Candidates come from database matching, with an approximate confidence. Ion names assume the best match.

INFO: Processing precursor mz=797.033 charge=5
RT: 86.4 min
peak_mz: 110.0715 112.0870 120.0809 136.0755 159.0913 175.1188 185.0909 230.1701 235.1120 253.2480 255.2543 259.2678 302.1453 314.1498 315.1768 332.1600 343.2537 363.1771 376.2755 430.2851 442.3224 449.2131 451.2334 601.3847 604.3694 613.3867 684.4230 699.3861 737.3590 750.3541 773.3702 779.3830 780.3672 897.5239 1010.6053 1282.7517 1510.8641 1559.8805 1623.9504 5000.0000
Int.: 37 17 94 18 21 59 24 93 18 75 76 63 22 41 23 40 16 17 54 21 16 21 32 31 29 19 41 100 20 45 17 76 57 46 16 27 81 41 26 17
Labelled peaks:
175.1188	y1
343.2537	b1
430.2851	b2
699.3861	b5
897.5239	b7
1010.6053	b8
1559.8805	b30-NH3^2
363.1771	int. PAGH
110.0715	immonium H
112.0870	immonium R-NH3
120.0809	immonium F
230.1701	tag ion
Match: (+229.16)-LSPGDVVIIPAGHPVAIT(-18.01)ASSNLNLLGFGINAENNER
Certainty: very low, 10%
Not ruled out: (+229.16)-LSPGDVVIIPAGHPVAITAS(-18.01)SNLNLLGFGINAENNER (very low, 10%); (+229.16)-LSPGDVVIIPAGHPVAITASS(-18.01)NLNLLGFGINAENNER (very low, 10%); (+229.16)-LSPGDVVIIPAGHPVAITASSNLNLLGFGINAENNE(-18.01)R (very low, 5%)
Measured neutral mass: 3980.129 Da

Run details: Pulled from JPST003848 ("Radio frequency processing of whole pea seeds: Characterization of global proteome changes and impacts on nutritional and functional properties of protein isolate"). The biological material was derived from Lathyrus oleraceus subsp. oleraceus. Experimental condition: material: seed protein isolate. Digestion of the proteins employed trypsin. The peptides were measured on Q Exactive.